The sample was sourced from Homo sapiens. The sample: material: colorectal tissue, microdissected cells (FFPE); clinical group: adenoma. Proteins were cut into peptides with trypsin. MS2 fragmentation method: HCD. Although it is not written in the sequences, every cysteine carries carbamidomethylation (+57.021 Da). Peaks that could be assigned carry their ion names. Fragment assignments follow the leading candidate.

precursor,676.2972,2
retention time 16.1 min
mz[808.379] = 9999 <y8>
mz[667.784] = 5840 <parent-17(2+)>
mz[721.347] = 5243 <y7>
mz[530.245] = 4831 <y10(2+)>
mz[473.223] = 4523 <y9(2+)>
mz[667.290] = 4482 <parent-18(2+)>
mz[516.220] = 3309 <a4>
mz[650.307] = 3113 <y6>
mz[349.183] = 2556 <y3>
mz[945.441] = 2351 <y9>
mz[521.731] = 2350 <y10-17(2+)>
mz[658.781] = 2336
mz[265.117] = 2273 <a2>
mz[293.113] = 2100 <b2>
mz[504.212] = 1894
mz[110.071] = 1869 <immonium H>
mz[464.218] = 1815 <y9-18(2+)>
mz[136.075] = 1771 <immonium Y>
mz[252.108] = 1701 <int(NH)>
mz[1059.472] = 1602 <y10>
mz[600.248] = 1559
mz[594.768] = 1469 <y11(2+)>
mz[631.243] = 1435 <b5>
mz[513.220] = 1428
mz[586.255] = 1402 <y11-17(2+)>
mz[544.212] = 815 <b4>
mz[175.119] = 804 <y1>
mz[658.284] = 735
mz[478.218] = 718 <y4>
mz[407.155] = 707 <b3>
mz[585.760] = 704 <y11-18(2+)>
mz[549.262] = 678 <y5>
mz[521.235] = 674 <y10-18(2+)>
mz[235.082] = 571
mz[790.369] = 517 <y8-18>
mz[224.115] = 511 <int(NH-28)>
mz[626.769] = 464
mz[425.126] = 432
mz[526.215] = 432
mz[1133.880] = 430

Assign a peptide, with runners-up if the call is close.
YENHSATAESSR
Match confidence: 99%

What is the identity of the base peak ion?
m/z: 808.379 | Ion: y8 | Description: the last 8 residues (SATAESSR), charge 1+

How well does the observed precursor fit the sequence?
Computed m/z 676.2973, giving -0.1 ppm error.

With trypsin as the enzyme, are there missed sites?
There are none.